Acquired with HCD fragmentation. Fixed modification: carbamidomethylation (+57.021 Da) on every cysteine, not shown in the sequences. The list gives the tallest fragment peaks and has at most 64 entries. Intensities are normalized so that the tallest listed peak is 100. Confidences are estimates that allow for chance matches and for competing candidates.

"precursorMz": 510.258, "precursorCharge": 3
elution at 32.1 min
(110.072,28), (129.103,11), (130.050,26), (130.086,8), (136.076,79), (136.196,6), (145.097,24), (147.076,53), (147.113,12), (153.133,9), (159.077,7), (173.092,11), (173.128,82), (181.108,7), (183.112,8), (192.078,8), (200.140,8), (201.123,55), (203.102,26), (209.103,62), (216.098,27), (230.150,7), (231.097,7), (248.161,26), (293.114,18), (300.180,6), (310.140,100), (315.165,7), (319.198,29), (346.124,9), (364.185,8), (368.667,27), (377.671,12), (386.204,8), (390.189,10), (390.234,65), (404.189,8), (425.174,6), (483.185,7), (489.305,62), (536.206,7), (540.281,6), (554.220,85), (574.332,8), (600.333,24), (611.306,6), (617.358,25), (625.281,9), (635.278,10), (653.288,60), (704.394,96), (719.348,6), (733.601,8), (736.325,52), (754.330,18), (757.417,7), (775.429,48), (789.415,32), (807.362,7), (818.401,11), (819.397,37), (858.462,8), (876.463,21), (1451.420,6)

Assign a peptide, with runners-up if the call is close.
AHSEEVTASQVAATK
Chance of being right: 99%

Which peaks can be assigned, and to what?
147.113 → y1
248.161 → y2
319.198 → y3
390.234 → y4
489.305 → y5
617.358 → y6
704.394 → y7
775.429 → y8
209.103 → b2
425.174 → b4
554.220 → b5
653.288 → b6
754.330 → b7
377.671 → b7^2
129.103 → y1-H2O
130.086 → y1-NH3
230.150 → y2-H2O
600.333 → y6-NH3
300.180 → y6-H2O^2
757.417 → y8-H2O
858.462 → y9-H2O
536.206 → b5-H2O
635.278 → b6-H2O
736.325 → b7-H2O
368.667 → b7-H2O^2
807.362 → b8-H2O
404.189 → b8-H2O^2
181.108 → a2
145.097 → internal TA-CO
159.077 → internal AS
173.092 → internal TA
173.128 → internal VT-CO
183.112 → internal VT-H2O
201.123 → internal VT
216.098 → internal SQ
315.165 → internal SQV
346.124 → internal SEE
386.204 → internal ASQV
483.185 → internal HSEE
110.072 → immonium H

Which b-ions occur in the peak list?
b2, b4, b5, b6 and b7.

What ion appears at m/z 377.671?
m/z 377.671: b7^2, the first 7 residues (AHSEEVT), charge 2+.

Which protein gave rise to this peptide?
Plectin (PLEC, Q15149), residues 2747 to 2761.

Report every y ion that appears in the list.
y1, y2, y3, y4, y5, y6, y7 and y8.